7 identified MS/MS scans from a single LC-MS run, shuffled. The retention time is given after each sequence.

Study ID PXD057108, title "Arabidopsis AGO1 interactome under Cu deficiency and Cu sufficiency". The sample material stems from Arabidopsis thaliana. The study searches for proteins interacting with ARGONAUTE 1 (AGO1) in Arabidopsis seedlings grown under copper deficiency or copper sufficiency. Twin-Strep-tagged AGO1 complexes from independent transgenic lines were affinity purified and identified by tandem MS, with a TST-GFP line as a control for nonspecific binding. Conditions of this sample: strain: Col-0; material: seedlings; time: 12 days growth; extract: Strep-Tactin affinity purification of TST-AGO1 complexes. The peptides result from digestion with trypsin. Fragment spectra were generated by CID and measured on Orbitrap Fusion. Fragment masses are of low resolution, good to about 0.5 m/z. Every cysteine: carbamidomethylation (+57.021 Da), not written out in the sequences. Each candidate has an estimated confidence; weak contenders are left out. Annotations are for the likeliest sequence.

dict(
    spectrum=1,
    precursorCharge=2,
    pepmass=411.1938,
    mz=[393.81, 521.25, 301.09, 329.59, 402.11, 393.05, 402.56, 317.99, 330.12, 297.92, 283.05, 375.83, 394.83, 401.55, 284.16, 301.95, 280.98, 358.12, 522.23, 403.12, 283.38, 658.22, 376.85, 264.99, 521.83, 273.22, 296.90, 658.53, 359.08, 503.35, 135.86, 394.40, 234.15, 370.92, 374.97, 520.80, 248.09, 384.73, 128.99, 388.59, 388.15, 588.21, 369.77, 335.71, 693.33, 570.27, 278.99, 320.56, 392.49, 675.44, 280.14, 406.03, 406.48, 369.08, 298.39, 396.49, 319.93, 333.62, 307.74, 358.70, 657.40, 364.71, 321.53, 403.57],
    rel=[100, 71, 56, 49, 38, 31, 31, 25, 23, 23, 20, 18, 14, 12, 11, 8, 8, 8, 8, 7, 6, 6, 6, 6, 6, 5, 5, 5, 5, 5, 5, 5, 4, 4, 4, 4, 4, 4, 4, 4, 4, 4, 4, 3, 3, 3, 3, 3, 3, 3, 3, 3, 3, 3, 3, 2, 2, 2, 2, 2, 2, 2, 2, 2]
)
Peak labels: 234.15 y2, 521.25 y5, 329.59 y6^2, 301.09 b2, 588.21 b5, 317.99 y3-NH3, 283.05 b2-H2O, 570.27 b5-H2O, 402.11 prec-H2O^2
Proposed peptide: YHDATSK (0.95)
RT: 15.4 min

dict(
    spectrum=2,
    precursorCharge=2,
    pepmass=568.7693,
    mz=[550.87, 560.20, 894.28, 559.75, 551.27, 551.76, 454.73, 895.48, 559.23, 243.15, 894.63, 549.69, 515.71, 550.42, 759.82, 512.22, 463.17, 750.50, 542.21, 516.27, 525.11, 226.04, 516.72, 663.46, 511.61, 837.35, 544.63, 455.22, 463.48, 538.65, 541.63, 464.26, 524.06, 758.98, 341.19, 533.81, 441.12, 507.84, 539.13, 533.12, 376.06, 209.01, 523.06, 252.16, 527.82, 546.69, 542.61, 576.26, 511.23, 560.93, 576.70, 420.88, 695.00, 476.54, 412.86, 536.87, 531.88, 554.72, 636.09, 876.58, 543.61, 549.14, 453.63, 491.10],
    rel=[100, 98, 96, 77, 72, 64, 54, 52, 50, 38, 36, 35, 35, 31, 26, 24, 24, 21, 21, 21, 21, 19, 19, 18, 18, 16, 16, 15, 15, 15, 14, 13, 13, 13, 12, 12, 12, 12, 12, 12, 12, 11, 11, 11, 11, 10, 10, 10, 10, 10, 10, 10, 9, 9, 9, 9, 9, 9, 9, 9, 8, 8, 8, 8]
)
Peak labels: 463.17 y4, 576.26 y5, 663.46 y6, 750.50 y7, 837.35 y8, 894.28 y9, 243.15 b2, 226.04 b2-NH3, 376.06 y3 or y7^2, 560.20 prec-H2O^2
Proposed peptide: NQGSSSLSSNR (0.99)
RT: 19.4 min

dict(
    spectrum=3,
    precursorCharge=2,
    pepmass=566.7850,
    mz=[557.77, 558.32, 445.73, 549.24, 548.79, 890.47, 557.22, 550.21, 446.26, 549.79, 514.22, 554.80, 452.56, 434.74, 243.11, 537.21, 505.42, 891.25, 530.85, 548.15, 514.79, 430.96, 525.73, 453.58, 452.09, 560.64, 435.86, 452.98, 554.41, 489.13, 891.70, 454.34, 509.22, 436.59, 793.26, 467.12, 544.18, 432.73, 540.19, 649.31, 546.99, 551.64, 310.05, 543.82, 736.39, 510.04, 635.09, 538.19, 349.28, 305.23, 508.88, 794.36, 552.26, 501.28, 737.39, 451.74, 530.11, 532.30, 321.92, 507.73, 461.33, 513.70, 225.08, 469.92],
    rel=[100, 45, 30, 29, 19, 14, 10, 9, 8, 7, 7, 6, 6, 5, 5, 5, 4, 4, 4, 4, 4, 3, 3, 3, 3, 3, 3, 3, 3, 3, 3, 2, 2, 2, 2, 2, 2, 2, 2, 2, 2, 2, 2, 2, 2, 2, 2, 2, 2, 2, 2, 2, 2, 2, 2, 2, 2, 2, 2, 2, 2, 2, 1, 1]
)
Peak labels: 505.42 y5, 890.47 y10, 445.73 y10^2, 243.11 b2, 467.12 b5-NH3, 557.77 prec-H2O^2
Proposed peptide: QNPGSGSSLASK (0.98)
RT: 22.0 min

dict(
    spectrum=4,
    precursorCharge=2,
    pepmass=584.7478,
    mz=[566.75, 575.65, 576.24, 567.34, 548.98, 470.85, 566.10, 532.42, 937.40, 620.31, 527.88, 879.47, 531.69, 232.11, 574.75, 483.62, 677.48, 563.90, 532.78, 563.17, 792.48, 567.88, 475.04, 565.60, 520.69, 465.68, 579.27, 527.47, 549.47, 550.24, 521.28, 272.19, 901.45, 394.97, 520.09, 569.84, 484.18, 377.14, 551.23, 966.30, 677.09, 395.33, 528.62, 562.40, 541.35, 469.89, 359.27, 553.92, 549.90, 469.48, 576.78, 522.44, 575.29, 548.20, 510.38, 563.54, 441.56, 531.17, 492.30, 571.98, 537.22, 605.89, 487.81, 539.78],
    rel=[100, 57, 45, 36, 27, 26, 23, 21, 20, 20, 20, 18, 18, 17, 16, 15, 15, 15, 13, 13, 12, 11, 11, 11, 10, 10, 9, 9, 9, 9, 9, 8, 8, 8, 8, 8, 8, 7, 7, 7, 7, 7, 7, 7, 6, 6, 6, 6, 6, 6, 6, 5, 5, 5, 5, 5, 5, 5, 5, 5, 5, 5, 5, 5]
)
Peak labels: 232.11 y2, 395.33 y3, 563.17 y5, 620.31 y6, 677.48 y7, 792.48 y8, 879.47 y9, 527.47 y11^2, 492.30 b5, 937.40 b10, 272.19 b3-H2O, 359.27 b4-H2O, 531.17 b6-H2O, 575.65 prec-H2O^2
Proposed peptide: DSSSDGGPAYGR (0.99)
RT: 24.6 min

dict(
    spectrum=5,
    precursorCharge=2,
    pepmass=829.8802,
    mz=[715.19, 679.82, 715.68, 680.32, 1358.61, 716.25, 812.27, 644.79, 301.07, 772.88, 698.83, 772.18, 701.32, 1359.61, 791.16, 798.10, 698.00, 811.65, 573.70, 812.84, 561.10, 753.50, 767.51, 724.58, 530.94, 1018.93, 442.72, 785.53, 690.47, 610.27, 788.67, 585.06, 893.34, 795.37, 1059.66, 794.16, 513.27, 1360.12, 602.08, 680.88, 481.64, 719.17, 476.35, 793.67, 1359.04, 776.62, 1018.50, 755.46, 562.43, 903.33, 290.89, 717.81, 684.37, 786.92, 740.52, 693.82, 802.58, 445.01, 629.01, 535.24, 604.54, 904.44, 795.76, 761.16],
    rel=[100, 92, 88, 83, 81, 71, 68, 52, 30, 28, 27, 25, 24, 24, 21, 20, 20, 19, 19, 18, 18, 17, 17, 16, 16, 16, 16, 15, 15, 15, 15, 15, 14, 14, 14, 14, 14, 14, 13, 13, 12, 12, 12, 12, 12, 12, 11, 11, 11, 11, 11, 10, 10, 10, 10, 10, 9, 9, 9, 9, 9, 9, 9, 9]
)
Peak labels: 476.35 y4, 719.17 y6, 1018.50 y9, 1358.61 y12, 679.82 y12^2, 301.07 b2, 513.27 b4, 755.46 b6, 701.32 y6-H2O
Proposed peptide: YHPDKNQGNEEATR (0.99)
RT: 18.1 min

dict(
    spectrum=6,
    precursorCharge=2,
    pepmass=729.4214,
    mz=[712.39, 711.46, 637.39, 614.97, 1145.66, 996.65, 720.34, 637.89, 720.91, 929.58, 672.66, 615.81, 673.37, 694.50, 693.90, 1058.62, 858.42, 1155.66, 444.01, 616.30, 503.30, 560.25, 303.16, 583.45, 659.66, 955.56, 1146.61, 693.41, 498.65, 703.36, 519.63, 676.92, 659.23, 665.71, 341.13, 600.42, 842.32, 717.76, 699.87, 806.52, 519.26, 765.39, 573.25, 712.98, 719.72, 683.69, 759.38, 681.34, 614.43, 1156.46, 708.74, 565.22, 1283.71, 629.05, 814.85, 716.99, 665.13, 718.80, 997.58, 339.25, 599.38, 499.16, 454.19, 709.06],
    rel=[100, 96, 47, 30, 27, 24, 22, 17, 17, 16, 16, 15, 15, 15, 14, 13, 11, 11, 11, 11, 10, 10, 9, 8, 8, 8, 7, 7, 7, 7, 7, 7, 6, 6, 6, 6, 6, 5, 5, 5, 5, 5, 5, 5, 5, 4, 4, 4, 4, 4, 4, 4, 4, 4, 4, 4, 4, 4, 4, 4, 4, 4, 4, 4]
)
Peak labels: 303.16 y2, 503.30 y4, 616.30 y5, 858.42 y7, 929.58 y8, 1058.62 y9, 1145.66 y10, 637.39 y11^2, 673.37 y12^2, 600.42 b6, 955.56 b9, 1155.66 b11, 1283.71 b12, 599.38 y5-NH3, 712.39 b7-NH3, 711.46 b7-H2O or y6-H2O, 720.34 prec-H2O^2, 1146.61 y10 M+1, 1156.46 b11 M+1
Proposed peptide: IAKSEAELLAEKR (0.99)
RT: 31.0 min

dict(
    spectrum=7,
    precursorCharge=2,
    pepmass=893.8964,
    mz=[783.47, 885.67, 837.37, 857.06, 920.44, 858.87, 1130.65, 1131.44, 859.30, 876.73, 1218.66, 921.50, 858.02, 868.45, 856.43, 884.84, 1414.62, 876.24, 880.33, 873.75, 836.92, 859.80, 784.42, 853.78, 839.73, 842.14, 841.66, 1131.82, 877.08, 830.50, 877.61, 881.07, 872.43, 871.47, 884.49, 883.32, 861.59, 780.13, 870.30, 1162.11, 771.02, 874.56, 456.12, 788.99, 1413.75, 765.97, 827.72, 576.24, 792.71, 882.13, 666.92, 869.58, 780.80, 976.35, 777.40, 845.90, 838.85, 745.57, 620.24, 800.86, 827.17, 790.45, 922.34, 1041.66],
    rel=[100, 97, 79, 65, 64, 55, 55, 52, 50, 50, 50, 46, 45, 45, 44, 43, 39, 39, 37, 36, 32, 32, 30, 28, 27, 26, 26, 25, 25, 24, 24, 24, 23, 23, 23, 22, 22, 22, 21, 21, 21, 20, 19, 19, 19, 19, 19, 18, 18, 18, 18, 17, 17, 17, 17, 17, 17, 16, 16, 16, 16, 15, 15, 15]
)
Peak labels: 620.24 y5, 783.47 y6, 920.44 y7, 1130.65 y9, 456.12 b4, 1413.75 b12, 884.84 prec-H2O^2, 784.42 y6 M+1, 921.50 y7 M+1
Proposed peptide: [Gln->pyro-Glu]-QESQSNPLHYMDQAR (0.99)
RT: 49.1 min